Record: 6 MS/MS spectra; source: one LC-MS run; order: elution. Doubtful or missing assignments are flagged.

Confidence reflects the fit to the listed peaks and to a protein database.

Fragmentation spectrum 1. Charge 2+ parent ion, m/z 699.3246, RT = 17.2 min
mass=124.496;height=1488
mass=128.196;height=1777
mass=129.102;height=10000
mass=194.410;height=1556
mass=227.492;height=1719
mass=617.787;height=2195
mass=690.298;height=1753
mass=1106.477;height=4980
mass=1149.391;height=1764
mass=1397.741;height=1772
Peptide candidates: unassigned
Observed mass: 1396.635 Da

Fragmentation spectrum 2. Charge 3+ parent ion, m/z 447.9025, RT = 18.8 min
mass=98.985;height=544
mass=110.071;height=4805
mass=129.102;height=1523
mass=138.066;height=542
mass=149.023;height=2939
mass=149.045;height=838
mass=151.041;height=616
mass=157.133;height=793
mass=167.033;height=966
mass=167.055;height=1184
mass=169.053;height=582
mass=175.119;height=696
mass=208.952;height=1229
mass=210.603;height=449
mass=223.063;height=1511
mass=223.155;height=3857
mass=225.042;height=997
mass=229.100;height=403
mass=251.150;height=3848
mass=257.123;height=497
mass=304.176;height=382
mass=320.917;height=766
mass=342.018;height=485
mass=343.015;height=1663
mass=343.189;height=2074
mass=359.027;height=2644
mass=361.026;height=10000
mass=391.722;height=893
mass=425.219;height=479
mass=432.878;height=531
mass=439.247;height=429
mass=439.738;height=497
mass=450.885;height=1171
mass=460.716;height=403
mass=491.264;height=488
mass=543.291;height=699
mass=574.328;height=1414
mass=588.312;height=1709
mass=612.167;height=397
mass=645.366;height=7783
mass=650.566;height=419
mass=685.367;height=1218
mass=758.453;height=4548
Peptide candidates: {"ASKGQANPPMVNK": 0.90}
Calculated mass: 1340.6871 Da; Bond coverage: 4 of 12; Observed mass: 1340.686 Da
Assigned peaks: 491.264 = y4, 588.312 = y5, 685.367 = y6, 343.189 = y6^2, 543.291 = b6, 129.102 = y1-H2O

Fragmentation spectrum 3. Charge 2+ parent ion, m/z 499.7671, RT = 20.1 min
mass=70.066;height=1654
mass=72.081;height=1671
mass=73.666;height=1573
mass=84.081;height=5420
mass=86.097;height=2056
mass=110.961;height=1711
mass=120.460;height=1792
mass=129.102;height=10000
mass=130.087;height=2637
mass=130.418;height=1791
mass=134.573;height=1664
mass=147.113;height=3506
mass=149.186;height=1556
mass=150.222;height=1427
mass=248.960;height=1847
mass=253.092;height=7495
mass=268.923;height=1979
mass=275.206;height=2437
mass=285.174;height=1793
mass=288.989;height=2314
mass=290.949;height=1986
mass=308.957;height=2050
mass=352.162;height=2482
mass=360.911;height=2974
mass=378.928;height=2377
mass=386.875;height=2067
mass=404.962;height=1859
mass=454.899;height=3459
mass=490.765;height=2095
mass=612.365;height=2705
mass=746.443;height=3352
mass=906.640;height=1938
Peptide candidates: {"DHVTAQSLK": 0.90}
Calculated mass: 997.5193 Da; Bond coverage: 3 of 8; Observed mass: 997.520 Da
Assigned peaks: 147.113 = y1, 746.443 = y7, 253.092 = b2, 352.162 = b3, 129.102 = y1-H2O, 130.087 = y1-NH3, 490.765 = parent-H2O^2, 72.081 = immonium V, 84.081 = immonium K-NH3, 86.097 = immonium L/I

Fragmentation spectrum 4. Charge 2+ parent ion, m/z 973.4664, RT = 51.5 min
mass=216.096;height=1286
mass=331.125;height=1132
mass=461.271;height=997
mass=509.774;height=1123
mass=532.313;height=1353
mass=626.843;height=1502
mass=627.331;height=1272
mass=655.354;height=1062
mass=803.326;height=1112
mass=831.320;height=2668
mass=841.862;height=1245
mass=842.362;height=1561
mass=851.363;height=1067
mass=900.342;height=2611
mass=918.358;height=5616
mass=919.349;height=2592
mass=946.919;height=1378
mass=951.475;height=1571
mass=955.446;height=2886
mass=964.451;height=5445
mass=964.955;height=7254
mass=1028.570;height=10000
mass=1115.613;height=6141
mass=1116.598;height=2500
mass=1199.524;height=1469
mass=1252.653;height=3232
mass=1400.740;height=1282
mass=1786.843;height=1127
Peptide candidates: {"ESNESFHSPALSQANTVK": 0.90}
Calculated mass: 1944.9177 Da; Bond coverage: 7 of 17; Observed mass: 1944.918 Da
Assigned peaks: 461.271 = y4, 532.313 = y5, 1028.570 = y10, 1115.613 = y11, 1252.653 = y12, 626.843 = y12^2, 331.125 = b3, 831.320 = b7, 918.358 = b8, 1199.524 = b11, 900.342 = b8-H2O, 841.862 = b16-H2O^2, 842.362 = b16-NH3^2, 803.326 = a7, 964.451 = parent-H2O^2, 964.955 = parent-NH3^2, 216.096 = int. SQ

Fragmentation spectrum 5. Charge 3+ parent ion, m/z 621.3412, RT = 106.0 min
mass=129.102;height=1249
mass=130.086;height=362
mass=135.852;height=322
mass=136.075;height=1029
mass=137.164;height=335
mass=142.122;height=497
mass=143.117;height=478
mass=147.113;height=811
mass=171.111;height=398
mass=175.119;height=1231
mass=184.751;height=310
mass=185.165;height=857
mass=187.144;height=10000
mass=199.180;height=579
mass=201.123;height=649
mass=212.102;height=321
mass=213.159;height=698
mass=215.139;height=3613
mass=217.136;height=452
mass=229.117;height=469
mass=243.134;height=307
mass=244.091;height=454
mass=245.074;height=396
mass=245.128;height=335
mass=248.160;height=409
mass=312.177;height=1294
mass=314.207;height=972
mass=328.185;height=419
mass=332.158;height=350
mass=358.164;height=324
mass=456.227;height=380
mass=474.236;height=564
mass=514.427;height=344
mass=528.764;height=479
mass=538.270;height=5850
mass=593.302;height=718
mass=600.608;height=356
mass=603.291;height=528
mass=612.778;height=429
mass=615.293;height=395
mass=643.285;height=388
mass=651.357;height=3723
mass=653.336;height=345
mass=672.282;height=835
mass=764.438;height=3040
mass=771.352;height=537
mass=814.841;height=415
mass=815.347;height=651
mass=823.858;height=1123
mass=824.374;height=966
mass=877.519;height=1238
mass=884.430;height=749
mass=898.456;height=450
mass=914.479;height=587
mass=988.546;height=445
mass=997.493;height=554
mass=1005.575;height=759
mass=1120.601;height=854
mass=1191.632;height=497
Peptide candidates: {"TIVLDEADQLILPEHR": 0.99}
Calculated mass: 1860.9945 Da; Bond coverage: 11 of 15; Observed mass: 1861.002 Da
Assigned peaks: 175.119 = y1, 312.177 = y2, 538.270 = y4, 651.357 = y5, 764.438 = y6, 877.519 = y7, 1005.575 = y8, 1120.601 = y9, 1191.632 = y10, 215.139 = b2, 314.207 = b3, 988.546 = y8-NH3, 187.144 = a2, 185.165 = int. IV-CO, 201.123 = int. LD-CO, 213.159 = int. IV, 229.117 = int. LD, 244.091 = int. DQ, 245.074 = int. DE, 328.185 = int. VLD

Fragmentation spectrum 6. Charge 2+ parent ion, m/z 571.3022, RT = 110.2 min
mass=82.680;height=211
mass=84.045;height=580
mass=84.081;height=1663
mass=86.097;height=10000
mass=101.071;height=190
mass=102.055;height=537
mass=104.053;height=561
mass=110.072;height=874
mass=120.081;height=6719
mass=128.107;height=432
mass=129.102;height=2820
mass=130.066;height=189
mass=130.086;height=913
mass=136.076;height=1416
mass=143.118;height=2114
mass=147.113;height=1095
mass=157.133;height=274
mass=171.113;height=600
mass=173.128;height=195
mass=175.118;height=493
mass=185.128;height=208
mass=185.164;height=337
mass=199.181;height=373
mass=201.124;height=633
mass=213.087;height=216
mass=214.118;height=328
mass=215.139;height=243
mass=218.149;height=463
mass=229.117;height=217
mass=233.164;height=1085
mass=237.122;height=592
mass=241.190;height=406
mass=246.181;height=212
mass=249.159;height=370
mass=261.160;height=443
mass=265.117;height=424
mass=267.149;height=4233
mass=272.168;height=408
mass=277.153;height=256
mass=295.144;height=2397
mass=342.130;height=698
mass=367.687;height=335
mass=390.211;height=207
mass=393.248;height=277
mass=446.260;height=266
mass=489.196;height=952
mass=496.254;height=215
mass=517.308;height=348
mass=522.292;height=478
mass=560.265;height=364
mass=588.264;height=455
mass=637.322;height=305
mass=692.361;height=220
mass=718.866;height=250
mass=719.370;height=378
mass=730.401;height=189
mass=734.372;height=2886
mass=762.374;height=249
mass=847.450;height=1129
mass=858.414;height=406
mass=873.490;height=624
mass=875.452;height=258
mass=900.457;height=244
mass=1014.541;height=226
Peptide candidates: {"FFLPDEFVK": 0.99}
Calculated mass: 1140.5855 Da; Bond coverage: 7 of 8; Observed mass: 1140.590 Da
Assigned peaks: 147.113 = y1, 246.181 = y2, 393.248 = y3, 522.292 = y4, 637.322 = y5, 734.372 = y6, 367.687 = y6^2, 847.450 = y7, 295.144 = b2, 129.102 = y1-H2O, 130.086 = y1-NH3, 267.149 = a2, 213.087 = int. PD, 233.164 = int. FL-CO, 261.160 = int. FL, 342.130 = int. PDE, 489.196 = int. PDEF, 588.264 = int. PDEFV, 84.045 = immonium E-H2O, 84.081 = immonium K-NH3, 86.097 = immonium L/I, 102.055 = immonium E, 120.081 = immonium F

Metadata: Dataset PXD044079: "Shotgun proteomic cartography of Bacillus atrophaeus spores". The sample analysed here came from Bacillus atrophaeus ATCC 9372. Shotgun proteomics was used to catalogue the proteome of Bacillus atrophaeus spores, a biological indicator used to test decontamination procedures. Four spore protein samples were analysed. Spore proteins briefly migrated on SDS-PAGE, excised as a single band, trypsin digested, and analysed by LC-MS/MS on a Q Exactive HF. Recorded for this sample: strain: ATCC 9372; material: spores; extract: SDS-PAGE single band, trypsin digest. Digestion protease: trypsin. Spectra from Q Exactive HF.